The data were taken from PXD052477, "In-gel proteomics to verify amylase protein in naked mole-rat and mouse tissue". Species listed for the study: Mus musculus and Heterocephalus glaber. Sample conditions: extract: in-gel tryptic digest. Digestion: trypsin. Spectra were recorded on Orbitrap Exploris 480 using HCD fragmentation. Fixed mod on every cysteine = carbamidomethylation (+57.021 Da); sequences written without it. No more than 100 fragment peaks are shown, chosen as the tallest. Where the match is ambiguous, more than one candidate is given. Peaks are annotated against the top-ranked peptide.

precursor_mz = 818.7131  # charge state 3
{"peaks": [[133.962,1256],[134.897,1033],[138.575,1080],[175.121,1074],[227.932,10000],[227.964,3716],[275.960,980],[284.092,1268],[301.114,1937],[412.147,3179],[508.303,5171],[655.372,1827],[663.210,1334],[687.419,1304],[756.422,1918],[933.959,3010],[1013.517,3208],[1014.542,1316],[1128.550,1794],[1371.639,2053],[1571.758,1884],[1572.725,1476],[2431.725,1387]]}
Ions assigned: y4 = 508.303, y9 = 1013.517, b4-H2O = 412.147, y18(2+) = 933.959, y13 = 1371.639, internal GDQ = 301.114, y6 = 756.422, y5 = 655.372, y10 = 1128.550, b3-H2O = 284.092, y1 = 175.121
Peptide candidates:
1) EGDQASPVVAEGGEDGEATFPVHR (0.90)
Modified residues: none; Molecular formula: C103H156N30O40; Monoisotopic mass: 2453.1095 Da; Bond coverage: 8 of 23; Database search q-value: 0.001; From protein: Alpha-1B-glycoprotein isoform X1 (A1bg, A0AAX6Q7A5); Protein positions: 156-179; Protein's organism: Heterocephalus glaber; Neutral mass: 2453.117 Da; Residues whose order the peaks leave open: E1-S6, P7-E11, G12-E14, G16-A18, P21-H23